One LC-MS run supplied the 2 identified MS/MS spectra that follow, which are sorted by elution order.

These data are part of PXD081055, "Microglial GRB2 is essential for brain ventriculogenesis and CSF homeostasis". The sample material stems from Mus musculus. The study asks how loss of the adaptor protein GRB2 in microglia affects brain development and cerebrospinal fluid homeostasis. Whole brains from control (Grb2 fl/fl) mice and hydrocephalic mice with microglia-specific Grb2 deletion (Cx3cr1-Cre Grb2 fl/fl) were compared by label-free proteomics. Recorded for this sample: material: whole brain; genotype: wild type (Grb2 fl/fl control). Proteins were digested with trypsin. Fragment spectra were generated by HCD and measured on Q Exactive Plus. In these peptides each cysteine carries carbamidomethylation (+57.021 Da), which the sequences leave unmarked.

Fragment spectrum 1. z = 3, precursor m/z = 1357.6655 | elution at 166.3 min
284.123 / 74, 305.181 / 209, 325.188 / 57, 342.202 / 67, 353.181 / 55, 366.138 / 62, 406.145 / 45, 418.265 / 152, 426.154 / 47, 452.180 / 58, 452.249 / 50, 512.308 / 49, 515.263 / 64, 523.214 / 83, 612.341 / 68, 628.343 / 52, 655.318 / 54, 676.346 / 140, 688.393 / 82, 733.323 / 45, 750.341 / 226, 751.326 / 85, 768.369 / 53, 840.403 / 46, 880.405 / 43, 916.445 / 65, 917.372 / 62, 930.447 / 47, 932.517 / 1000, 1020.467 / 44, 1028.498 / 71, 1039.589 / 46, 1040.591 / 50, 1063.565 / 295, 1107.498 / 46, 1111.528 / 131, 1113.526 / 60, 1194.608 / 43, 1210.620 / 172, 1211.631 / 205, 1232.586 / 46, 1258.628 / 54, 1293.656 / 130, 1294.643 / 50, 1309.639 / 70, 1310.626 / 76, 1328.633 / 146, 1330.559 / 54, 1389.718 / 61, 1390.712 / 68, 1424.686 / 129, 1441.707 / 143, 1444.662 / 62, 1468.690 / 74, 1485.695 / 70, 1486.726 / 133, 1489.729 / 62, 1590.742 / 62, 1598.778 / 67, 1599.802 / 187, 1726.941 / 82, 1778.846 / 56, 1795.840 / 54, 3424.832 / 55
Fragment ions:
305.181: y3 +SAK
418.265: y4 +I
688.393: y7 +GNV
932.517: y9 +PF
1063.565: y10 +M
1210.620: y11 +F
1485.695: y13 +QM(+15.99)
1598.778: y14 +L
284.123: b3 +EGP
1028.498: b10
1328.633: b12 +YH
1441.707: b13 +L
1795.840: b16 +PQE
1293.656: y12-CH4SO
1468.690: y13-NH3
452.180: b5-H2O
523.214: b6-H2O
750.341: b8-H2O
751.326: b8-NH3
1310.626: b12-H2O
1424.686: b13-NH3
1778.846: b16-NH3
1113.526: b20-NH3++
342.202: DIL internal
628.343: PFGNVI internal
1211.631: y11 isotope
Interpretation: EGPEGANLFIYHLPQEFGDQDILQM(+15.99)FMPFGNVISAK isolated at M+2 (85%)

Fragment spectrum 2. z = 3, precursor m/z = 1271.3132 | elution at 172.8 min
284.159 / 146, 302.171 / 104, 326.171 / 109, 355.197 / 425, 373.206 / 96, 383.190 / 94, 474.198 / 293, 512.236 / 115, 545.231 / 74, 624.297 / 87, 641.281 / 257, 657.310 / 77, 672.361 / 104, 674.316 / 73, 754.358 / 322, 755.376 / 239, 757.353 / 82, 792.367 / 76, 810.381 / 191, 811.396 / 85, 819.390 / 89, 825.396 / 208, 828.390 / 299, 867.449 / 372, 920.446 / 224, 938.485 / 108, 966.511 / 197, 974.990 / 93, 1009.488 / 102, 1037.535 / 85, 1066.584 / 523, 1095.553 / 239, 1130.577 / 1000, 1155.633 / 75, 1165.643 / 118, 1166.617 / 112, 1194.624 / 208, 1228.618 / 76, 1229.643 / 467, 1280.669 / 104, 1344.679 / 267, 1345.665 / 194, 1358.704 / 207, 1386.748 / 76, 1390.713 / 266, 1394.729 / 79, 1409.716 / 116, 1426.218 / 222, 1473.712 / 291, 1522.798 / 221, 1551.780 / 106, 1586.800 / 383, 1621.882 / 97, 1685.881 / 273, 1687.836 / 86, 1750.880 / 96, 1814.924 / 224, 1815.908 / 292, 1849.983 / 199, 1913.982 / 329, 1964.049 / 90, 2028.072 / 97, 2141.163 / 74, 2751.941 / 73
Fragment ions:
672.361: y5
819.390: y6 +M(+15.99)
920.446: y7 +T
1130.577: y9 +PL
1229.643: y10 +V
1344.679: y11 +D
1473.712: y12 +E
1586.800: y13 +L
1685.881: y14 +V
1814.924: y15 +E
1913.982: y16 +V
1390.713: y24++
1426.218: y25++ +A
302.171: b3 +TVT
373.206: b4 +A
674.316: b6 +WD
1066.584: y9-CH4SO
1165.643: y10-CH4SO
1280.669: y11-CH4SO
1409.716: y12-CH4SO
1522.798: y13-CH4SO
1849.983: y16-CH4SO
284.159: b3-H2O
355.197: b4-H2O
757.353: b7-H2O
828.390: b8-H2O
326.171: PLD internal
383.190: PLDG internal
474.198: TAWD internal
512.236: PLDGE internal
641.281: PLDGEE internal
Interpretation: TVTAWDTAIAPLDGEELIVEVLEDVPLTM(+15.99)HNFVR isolated at M+2 (90%)